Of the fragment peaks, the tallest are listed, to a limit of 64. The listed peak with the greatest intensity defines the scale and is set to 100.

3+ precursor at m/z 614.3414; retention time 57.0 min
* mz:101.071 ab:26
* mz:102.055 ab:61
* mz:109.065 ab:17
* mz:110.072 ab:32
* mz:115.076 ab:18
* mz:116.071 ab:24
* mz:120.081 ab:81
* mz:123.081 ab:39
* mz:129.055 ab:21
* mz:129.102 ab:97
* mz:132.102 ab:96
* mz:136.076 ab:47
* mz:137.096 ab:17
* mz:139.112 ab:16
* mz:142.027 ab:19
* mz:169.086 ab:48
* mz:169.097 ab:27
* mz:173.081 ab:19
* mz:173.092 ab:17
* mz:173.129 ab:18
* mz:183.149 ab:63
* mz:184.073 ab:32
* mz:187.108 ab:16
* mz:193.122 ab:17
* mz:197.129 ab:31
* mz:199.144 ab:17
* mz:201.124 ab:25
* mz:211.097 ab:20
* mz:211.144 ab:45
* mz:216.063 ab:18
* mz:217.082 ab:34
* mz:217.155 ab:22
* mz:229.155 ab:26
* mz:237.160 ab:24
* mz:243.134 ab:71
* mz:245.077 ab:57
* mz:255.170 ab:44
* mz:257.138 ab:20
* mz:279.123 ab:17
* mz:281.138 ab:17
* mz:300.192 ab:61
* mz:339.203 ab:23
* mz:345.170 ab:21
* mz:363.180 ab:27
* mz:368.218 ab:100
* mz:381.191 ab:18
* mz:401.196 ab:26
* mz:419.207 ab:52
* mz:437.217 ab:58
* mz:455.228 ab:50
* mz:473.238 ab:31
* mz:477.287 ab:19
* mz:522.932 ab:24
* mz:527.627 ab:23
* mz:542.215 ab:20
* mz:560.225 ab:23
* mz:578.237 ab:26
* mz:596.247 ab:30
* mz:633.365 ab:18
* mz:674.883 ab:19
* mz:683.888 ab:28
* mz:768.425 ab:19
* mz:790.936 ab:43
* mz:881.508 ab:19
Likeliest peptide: PLQSKDVLKNAATVDEL (prob. 0.99)
Mods: none
Formula: C80H137N21O28
Bonds covered: 8 of 16
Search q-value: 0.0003
Source protein: SH3-containing GRB2-like protein 3-interacting protein 1 (Sgip1, Q8VD37)
Neutral mass: 1840.002 Da
Residues the ladder does not order: P1-L2, S4-V7, K9-A12, V14-D15
Fragment ions: 132.102: y1+, 211.144: b2+, 339.203: b3+, 768.425: b7+, 881.508: b8+, 633.365: b12++, 683.888: b13++, 790.936: b15++, 243.134: y2-H2O+, 674.883: b13-H2O++, 183.149: a2+, 101.071: immonium Q, 102.055: immonium E

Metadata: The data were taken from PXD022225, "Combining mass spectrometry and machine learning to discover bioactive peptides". Taxonomy: Mus musculus. Recorded for this sample: material: brain; strain: C57BL/KS; genotype: Lepr db/+; health: lean control; time: age 15 weeks. These are peptides measured without any protease digest. The experiment used HCD for fragmentation.